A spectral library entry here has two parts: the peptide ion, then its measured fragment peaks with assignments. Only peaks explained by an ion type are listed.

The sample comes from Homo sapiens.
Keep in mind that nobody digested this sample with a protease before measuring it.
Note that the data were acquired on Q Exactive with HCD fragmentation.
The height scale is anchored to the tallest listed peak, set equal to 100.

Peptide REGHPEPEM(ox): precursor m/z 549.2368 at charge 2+
84.045 6 immonium E-H2O
110.072 22 immonium H
166.053 26 y1
199.107 11 internal-PE-CO
227.102 26 internal-PE
277.086 7 y2-H2O
286.150 4 b2
295.097 6 y2
328.150 14 y3-CH4SO
353.668 14 b6²⁺
374.139 9 y3-H2O
392.149 100 y3
402.196 6 b7²⁺
452.237 10 a4
466.716 16 b8²⁺
480.232 60 b4
540.230 12 precursor-H2O²⁺
577.289 4 b5
618.243 16 y5
678.331 15 a6
689.299 5 b6-NH3
706.326 94 b6
932.429 10 b8
Reliability: 99%